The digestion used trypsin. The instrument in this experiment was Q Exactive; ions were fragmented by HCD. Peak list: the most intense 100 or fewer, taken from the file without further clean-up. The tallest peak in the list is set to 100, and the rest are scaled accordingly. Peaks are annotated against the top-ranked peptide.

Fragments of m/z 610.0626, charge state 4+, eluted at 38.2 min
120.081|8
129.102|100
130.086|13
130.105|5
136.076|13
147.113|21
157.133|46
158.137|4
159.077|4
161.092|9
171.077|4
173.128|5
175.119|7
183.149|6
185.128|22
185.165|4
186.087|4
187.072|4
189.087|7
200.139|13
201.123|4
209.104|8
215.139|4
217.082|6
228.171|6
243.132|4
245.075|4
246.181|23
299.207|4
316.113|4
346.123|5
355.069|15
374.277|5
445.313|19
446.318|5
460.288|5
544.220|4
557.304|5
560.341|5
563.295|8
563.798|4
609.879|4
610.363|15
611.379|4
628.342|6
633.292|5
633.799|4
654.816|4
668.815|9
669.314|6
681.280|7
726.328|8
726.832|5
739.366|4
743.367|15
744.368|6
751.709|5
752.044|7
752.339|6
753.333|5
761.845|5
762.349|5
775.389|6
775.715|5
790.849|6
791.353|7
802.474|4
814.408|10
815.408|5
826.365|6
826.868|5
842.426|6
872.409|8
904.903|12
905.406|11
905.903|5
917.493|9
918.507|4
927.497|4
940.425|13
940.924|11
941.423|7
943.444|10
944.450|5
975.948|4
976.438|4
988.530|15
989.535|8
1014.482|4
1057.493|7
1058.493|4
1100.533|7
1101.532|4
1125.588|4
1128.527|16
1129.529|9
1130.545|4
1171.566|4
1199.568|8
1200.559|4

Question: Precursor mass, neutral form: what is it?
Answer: Evaluating 4 × (m/z − 1.00728) gives 2436.221 Da.

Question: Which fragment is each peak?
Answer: 147.113 -> y(1) | 246.181 -> y(2) | 374.277 -> y(3) | 445.313 -> y(4) | 560.341 -> y(5) | 802.474 -> y(7) | 917.493 -> y(8) | 988.530 -> y(9) | 1125.588 -> y(10) | 563.295 -> y(10)^2 | 751.709 -> y(21)^3 | 775.389 -> y(22)^3 | 185.128 -> b(2) | 927.497 -> b(9) | 129.102 -> y(1)-H2O | 130.086 -> y(1)-NH3 | 228.171 -> y(2)-H2O | 157.133 -> a(2) | 299.207 -> internal AKV | 316.113 -> internal EAD | 130.105 -> y(1)-H2O 13C | 158.137 -> a(2) 13C | 446.318 -> y(4) 13C | 563.798 -> y(10)^2 13C | 752.044 -> y(21)^3 13C | 989.535 -> y(9) 13C

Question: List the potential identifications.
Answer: LASLRAEADEANAHADELDAKVK
How sure: secure, 99%